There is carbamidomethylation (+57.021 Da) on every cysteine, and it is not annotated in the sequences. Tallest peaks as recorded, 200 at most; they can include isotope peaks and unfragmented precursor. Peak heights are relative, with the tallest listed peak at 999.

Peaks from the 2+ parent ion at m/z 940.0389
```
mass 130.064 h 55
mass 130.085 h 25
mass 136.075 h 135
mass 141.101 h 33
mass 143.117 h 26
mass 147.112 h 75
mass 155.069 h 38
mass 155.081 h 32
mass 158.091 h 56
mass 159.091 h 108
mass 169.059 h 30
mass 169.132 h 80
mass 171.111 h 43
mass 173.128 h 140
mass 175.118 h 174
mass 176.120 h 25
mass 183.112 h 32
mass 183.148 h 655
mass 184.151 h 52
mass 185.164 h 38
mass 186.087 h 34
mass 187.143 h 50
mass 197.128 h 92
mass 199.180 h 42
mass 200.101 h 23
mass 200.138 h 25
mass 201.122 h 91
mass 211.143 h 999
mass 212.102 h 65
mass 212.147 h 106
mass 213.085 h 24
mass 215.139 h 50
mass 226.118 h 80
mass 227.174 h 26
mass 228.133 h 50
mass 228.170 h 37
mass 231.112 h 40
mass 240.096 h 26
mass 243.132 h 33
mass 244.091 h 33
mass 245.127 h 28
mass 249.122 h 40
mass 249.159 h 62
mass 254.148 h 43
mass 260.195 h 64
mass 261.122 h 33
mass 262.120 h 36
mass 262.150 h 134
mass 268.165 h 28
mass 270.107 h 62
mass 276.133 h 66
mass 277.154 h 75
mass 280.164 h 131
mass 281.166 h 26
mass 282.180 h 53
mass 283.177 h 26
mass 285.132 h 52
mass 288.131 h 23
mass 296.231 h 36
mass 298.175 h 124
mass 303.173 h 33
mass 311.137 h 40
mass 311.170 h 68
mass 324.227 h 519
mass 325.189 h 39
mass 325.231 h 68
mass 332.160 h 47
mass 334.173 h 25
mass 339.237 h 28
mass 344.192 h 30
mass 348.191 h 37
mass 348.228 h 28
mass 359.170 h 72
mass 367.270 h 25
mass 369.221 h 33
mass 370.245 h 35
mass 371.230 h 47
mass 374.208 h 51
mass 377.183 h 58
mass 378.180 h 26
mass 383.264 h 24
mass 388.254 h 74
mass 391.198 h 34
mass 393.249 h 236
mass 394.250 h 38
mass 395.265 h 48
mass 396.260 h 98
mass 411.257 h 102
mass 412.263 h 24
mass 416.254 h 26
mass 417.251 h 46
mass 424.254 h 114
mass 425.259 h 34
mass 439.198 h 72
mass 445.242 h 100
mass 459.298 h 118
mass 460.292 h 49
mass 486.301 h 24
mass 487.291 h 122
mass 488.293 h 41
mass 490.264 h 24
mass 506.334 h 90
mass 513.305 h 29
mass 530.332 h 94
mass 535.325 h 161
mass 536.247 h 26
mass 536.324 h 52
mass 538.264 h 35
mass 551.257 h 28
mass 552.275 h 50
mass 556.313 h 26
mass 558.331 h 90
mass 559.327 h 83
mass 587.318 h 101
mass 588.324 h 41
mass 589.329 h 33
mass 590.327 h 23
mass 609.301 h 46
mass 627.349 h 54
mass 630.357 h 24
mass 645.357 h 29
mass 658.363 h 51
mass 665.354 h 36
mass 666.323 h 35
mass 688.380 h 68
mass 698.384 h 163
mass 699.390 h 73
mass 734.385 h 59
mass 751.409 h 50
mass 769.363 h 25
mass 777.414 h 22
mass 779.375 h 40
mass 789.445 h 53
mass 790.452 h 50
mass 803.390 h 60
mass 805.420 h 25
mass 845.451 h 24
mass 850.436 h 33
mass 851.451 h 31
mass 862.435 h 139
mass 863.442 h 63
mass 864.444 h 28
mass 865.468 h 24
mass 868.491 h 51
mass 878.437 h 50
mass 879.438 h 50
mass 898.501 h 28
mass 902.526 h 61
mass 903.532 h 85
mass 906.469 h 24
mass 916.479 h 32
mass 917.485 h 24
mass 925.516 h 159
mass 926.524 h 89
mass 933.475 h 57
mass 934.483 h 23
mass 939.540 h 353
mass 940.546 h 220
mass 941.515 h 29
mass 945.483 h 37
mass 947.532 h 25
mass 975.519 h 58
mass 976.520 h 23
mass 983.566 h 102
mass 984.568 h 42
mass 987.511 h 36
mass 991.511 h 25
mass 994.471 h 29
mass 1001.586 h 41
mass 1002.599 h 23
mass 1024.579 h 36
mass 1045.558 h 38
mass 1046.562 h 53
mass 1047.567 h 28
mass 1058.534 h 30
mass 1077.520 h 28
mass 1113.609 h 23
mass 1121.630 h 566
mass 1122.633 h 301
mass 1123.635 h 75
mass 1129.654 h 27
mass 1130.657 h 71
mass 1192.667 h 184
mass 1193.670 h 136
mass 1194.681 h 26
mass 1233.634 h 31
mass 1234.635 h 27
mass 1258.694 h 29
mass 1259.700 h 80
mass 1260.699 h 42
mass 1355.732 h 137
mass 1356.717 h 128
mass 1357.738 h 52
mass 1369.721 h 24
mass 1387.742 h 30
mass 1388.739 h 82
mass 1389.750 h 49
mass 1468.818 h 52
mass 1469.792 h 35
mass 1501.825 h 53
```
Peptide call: SIPLLYAPVGGIYFQIK
Certainty: 0.99
PTMs: none | Share of listed intensity explained: 38% | Bond coverage: 14 of 16 | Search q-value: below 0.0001 | Source protein: Putative CRISPR-associated protein Cas8a1/Csx13 (NITMOv2_1505, A0A0K2GAE4) | Species: Nitrospira moscoviensis | Measured neutral mass: 1878.063 Da
Ion assignments:
  147.11 y1
  260.20 y2
  388.25 y3
  535.33 y4
  698.38 y5
  868.49 y7
  925.52 y8
  1024.58 y9
  1121.63 y10
  1192.67 y11
  1355.73 y12
  1468.82 y13
  201.12 b2
  298.18 b3
  411.26 b4
  130.09 y1-NH3
  370.25 y3-H2O
  371.23 y3-NH3
  183.11 b2-H2O
  280.16 b3-H2O
  393.25 b4-H2O
  506.33 b5-H2O
  173.13 a2
  383.26 a4
  228.13 internal GGI
  254.15 internal PVG
  268.17 internal APV
  311.17 internal PVGG
  324.23 internal IPL
  325.19 internal APVG
  332.16 internal YAP
  334.17 internal GIY
  348.19 internal LYA
  391.20 internal GGIY
  424.25 internal PVGGI
  439.20 internal YFQ
  445.24 internal LYAP
  487.29 internal PLLY
  587.32 internal PVGGIY
  136.08 imm. Y
  281.17 b3-H2O 13C
  325.23 internal IPL 13C
  394.25 b4-H2O 13C
  412.26 b4 13C
  425.26 internal PVGGI 13C
  488.29 internal PLLY 13C
  536.32 y4 13C
  588.32 internal PVGGIY 13C
  699.39 y5 13C
  926.52 y8 13C
  1122.63 y10 13C
  1123.64 y10 13C2
  1193.67 y11 13C
  1194.68 y11 13C2

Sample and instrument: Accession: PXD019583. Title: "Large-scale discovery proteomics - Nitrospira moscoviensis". The biological source of the sample is Nitrospira moscoviensis. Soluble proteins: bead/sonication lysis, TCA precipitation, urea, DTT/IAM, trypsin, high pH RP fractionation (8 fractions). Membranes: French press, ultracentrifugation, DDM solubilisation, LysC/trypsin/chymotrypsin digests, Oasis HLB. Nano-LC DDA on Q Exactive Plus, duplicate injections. Sample conditions: run type: fraction series; strain: M-1; genome: NZ_CP011801.1; material: cells; medium: NOB mineral salts medium with nitrite; setting: membrane bioreactor, steady state; extract: soluble protein fraction, high pH reversed-phase fractionated; fraction: high pH fraction 8. Proteolysis was carried out with trypsin.